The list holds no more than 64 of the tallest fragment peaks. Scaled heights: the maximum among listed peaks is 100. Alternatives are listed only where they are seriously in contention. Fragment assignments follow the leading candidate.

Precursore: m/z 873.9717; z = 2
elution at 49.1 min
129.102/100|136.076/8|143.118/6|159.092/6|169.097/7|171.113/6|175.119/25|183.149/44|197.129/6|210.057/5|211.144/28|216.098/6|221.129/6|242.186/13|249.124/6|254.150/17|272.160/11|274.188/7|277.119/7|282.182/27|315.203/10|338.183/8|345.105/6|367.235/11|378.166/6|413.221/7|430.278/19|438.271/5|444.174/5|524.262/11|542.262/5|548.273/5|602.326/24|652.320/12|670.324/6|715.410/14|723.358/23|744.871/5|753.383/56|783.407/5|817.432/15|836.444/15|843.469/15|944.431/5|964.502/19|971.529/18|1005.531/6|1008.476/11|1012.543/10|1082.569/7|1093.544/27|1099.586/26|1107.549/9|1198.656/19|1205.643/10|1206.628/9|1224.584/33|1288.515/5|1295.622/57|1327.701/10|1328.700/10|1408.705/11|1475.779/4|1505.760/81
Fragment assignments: 175.119 = y1 +R; 338.183 = y2 +Y; 524.262 = y3 +W; 652.320 = y4 +Q; 723.358 = y5 +A; 836.444 = y6 +L; 964.502 = y7 +Q; 1093.544 = y8 +E; 1224.584 = y9 +M; 1295.622 = y10 +A; 1408.705 = y11 +I; 1505.760 = y12 +P; 753.383 = y12++; 817.432 = y13++ +K; 242.186 = b2 +IK; 744.871 = y12-NH3++; 183.149 = int. PI-CO; 211.144 = int. PI; 282.182 = int. PIA; 413.221 = int. PIAM; 542.262 = int. PIAME; 670.324 = int. PIAMEQ; 136.076 = Y immonium; 159.092 = W immonium
Putative IDs: {"IKPIAMEQLAQWYR": "99%"}
Molecular formula: C81H127N21O20S; Precursor error: +0.1 ppm; Source protein: Fructose-bisphosphate aldolase, plasmid (cbbAP, Q59101); Taxon: Cupriavidus necator; Measured neutral mass: 1745.929 Da; Order not shown by the fragments: none
Probable second peptide in the scan: GLTFEVQQQLGDGVVR, 2+, precursor 873.46. Ions: 171.113 = b2; 272.160 = b3; 274.188 = y2; 430.278 = y4; 548.273 = b5; 602.326 = y6; 715.410 = y7; 843.469 = y8; 971.529 = y9; 1099.586 = y10; 1198.656 = y11; 1327.701 = y12

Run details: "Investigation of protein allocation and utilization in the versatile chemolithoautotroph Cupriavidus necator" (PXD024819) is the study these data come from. Sample origin: Cupriavidus necator H16. Sample details: strain: H16 (DSM 428); genome: GCA_000009285.2; material: whole cells; setting: chemostat steady state; medium: minimal medium, ammonium limitation (fructose carbon source); dilution rate: 0.25 per hour. Peptides were generated by digestion with trypsin. Instrument: Q Exactive HF; fragmentation: HCD.